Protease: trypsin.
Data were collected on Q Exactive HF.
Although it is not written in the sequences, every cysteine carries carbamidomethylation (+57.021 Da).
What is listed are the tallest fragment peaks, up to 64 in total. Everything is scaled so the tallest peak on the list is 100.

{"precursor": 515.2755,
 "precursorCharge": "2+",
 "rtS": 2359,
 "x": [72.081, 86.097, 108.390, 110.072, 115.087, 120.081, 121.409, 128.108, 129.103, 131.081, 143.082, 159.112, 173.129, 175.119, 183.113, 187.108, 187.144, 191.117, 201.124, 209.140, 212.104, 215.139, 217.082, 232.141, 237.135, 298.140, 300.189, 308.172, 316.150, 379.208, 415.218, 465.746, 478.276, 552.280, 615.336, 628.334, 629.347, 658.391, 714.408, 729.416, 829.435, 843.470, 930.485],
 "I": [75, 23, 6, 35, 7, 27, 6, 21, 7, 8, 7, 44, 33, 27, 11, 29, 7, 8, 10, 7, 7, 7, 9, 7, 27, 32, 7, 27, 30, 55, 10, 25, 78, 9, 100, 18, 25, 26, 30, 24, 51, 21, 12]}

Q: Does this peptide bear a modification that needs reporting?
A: None to report.

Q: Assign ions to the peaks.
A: 175.119 y(1) | 232.141 y(2) | 379.208 y(3) | 478.276 y(4) | 615.336 y(5) | 308.172 y(5)^2+ | 714.408 y(6) | 829.435 y(7) | 930.485 y(8) | 465.746 y(8)^2+ | 201.124 b(2) | 316.150 b(3) | 415.218 b(4) | 552.280 b(5) | 183.113 b(2)-H2O | 298.140 b(3)-H2O | 173.129 a(2) | 209.140 internal VH-CO | 217.082 internal TD | 237.135 internal VH | 72.081 Imm-V | 110.072 Imm-H | 120.081 Imm-F

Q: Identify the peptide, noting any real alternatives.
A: VTDVHVFGR (confident)

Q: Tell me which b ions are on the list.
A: b2, b3, b4 and b5.

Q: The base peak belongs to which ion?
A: The signal at m/z 615.336 corresponds to y(5), namely the last 5 residues (HVFGR), charge 1+.

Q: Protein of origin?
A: ferredoxin--NADP(+) reductase (DC432_11900, A0A2T7W9Z9, Microbacterium testaceum), residues 194 to 202; the same sequence is also encoded elsewhere (other genes: 7).

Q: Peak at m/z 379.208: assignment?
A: mz=379.208; ion=y(3); description=the last 3 residues (FGR), charge 1+